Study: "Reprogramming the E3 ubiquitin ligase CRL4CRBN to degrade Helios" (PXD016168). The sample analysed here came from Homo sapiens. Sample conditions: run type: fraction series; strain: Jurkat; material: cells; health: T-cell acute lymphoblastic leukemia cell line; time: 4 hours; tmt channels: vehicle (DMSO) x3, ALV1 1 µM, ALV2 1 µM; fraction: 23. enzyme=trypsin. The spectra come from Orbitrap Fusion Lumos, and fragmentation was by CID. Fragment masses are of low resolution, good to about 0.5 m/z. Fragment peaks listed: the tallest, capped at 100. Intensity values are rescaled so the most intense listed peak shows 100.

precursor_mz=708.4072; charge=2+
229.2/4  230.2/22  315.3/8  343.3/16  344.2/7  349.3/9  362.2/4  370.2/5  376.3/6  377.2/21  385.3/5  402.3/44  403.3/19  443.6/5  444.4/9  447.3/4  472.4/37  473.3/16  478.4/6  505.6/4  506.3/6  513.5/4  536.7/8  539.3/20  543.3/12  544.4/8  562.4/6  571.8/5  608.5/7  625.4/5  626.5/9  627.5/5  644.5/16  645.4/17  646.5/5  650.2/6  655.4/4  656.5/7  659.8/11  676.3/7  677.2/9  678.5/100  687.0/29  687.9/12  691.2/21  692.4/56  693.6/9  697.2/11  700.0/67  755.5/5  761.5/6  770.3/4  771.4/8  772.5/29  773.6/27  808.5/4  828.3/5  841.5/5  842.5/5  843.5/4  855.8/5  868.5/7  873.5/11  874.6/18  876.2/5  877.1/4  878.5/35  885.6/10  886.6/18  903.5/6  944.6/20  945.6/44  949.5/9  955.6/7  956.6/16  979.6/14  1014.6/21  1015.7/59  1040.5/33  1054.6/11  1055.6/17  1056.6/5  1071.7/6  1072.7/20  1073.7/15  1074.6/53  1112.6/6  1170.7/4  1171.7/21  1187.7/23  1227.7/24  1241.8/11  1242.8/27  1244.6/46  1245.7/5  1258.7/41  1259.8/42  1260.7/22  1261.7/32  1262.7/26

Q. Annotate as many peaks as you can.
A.
- y(4), 402.3
- y(8), 873.5
- y(9) +A, 944.6
- b(1) +[TMT6plex]-L, 343.3
- b(2) +E, 472.4
- b(3) +A, 543.3
- b(6) +TQL, 885.6
- b(7) +E, 1014.6
- b(8) +G, 1071.7
- b(9) +V, 1170.7
- b(10) +A, 1241.8
- y(2)-NH3, 229.2
- y(4)-NH3, 385.3
- y(10)-H2O, 1055.6
- b(6)-NH3, 868.5
- b(8)-NH3, 1054.6
- a(1), 315.3
- a(2), 444.4
- b(4)-H2O or y(6)-H2O, 626.5
- b(4) or y(6), 644.5
- y(7) or b(5), 772.5

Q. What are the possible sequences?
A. [TMT6plex]-LEATQLEGVAR
How sure: confident
Could also be: none

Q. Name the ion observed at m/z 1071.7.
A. The peak at m/z 1071.7 belongs to b(8), i.e. the first 8 residues (LEATQLEG), charge 1+.

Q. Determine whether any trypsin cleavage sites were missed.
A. None present.

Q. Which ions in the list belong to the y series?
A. y4, y8 and y9.